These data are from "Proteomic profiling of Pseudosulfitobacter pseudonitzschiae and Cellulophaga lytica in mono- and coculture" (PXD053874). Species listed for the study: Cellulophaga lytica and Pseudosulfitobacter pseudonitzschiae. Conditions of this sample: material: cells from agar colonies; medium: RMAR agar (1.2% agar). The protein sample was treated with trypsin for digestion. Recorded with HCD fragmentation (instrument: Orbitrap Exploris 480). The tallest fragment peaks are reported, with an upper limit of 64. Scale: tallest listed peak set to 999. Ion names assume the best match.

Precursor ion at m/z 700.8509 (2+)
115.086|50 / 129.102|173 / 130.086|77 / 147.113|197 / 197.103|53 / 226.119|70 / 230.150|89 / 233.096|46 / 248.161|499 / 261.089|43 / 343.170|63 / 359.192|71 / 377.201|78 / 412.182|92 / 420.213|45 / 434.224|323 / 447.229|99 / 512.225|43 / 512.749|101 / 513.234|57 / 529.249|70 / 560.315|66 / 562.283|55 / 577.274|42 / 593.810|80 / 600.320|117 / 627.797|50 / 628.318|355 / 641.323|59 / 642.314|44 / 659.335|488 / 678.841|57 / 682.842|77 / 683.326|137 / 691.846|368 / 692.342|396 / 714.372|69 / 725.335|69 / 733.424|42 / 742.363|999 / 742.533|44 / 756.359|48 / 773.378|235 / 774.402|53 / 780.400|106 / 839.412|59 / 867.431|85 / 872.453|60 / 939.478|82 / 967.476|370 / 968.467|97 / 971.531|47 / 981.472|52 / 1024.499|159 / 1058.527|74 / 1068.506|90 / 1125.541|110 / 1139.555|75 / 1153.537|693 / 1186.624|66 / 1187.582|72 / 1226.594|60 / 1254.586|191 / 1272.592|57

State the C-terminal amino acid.
Lysine, symbol K.

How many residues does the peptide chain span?
Number of residues: 12.

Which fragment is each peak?
y1-H2O 129.102, y1-NH3 130.086, y1 147.113, b2-NH3 197.103, internal PQ 226.119, y2-H2O 230.150, y2 248.161, b3 343.170, y3-H2O 359.192, y3 377.201, internal PQGE 412.182, b7 2+ 420.213, y4 434.224, b4-NH3 512.225, b9 2+ 512.749, internal PQGET 513.234, b4 529.249, y5 562.283, b10 2+ 577.274, b11 2+ 627.797, b5 628.318, y6-H2O 641.323, y6-NH3 642.314, y6 659.335, p-H2O 2+ 691.846, p-NH3 2+ 692.342, a6 714.372, b6-NH3 725.335, b6 742.363, y7-NH3 756.359, y7 773.378, b7 839.412, y8 872.453, a8 939.478, b8 967.476, b9 1024.499, y9 1058.527, a10 1125.541, b10 1153.537, a11 1226.594, b11 1254.586

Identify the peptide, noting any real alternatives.
GREWVNPQGETK (99%)
Probable co-eluting peptide: EMASNSGYIASNR [z=2] - b2 261.089, y4 447.229, y5 560.315, y7 780.400, y8 867.431, y9 981.472, y10 1068.506